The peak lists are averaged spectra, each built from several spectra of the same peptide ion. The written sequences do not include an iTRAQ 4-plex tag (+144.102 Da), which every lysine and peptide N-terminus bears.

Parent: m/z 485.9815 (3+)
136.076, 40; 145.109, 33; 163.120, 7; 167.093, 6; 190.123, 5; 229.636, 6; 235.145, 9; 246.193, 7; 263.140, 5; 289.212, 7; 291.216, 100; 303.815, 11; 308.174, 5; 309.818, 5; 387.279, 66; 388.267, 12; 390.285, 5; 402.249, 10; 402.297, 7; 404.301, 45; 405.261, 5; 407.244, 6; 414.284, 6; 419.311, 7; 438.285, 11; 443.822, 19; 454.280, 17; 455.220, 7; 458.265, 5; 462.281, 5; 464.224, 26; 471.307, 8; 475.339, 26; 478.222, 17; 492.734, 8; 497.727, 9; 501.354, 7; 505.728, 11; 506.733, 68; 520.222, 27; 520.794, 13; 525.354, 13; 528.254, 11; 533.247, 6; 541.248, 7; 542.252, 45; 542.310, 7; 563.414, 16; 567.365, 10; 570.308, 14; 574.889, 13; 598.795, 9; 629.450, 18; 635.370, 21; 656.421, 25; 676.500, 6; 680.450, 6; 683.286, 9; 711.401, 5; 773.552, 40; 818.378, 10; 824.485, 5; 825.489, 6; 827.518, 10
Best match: YVYLPLKK (prob. 99%)
Formula: C64[13C]9H118N13[15N]3O14
What each peak is: Imm-Y = 136.076, cleaved tag = 145.109, y1 = 291.216, b1 = 308.174, y4²⁺ = 387.279, b2 = 407.244, y5²⁺ = 443.822, y6²⁺ = 525.354, a3 = 542.310, y2 = 563.414, b3 = 570.308, y7²⁺ = 574.889, y3 = 676.500, y4 = 773.552

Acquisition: The biological material was derived from Plasmodium falciparum. Precursor fragmentation: HCD.